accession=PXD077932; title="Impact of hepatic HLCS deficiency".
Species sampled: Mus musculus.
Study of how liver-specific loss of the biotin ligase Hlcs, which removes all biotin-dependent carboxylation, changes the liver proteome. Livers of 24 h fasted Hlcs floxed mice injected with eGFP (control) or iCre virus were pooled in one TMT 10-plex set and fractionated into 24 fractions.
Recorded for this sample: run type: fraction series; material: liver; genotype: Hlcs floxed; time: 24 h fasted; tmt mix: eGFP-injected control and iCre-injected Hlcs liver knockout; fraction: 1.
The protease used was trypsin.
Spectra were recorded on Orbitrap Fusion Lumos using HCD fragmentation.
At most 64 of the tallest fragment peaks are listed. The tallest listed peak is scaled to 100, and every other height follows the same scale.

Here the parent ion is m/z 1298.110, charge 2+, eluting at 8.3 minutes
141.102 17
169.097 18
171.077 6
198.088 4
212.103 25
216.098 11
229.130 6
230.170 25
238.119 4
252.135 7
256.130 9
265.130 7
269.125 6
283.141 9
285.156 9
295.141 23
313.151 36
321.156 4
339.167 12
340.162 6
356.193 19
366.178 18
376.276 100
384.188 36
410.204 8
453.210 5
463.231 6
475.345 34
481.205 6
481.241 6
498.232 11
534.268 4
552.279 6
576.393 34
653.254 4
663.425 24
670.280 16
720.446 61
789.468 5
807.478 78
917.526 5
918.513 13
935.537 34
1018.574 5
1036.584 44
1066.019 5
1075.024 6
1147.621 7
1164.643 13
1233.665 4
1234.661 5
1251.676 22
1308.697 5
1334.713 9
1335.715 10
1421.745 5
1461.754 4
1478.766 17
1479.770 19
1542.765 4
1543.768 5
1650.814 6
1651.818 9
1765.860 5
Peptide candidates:
- APNTPASGANGDGSM[Oxidation]SQTQSGSTVK[TMT6plex] 0.99
PTMs: oxidation on M15 and a TMT 6/10/11-plex tag on K25 | Formula: C100[13C]4H172N31[15N]O43S | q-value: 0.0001 | Taxon: Achromobacter lyticus | Neutral mass: 2594.205 Da | Residues the ladder does not order: A1-P2, S7-D12, G13-M15
Fragment matches:
mz,ion
376.276,y1
475.345,y2
576.393,y3
663.425,y4
720.446,y5
807.478,y6
935.537,y7
1036.584,y8
1164.643,y9
1251.676,y10
1542.765,y13
169.097,b2
283.141,b3
384.188,b4
481.241,b5
552.279,b6
789.468,y6-H2O
917.526,y7-H2O
918.513,y7-NH3
1018.574,y8-H2O
1147.621,y9-NH3
1233.665,y10-H2O
1234.661,y10-NH3
1334.713,y11-CH4SO
1421.745,y12-CH4SO
1478.766,y13-CH4SO
1650.814,y15-CH4SO
265.130,b3-H2O
366.178,b4-H2O
463.231,b5-H2O
534.268,b6-H2O
141.102,a2
356.193,a4
198.088,internal NT-H2O
212.103,internal PN
216.098,internal NT
238.119,internal PAS-H2O
256.130,internal PAS
295.141,internal PNT-H2O
313.151,internal PNT
410.204,internal PNTP
498.232,internal PASGAN
230.170,cleaved tag
1335.715,y11-CH4SO iso1
1479.770,y13-CH4SO iso1
1543.768,y13 iso1
1651.818,y15-CH4SO iso1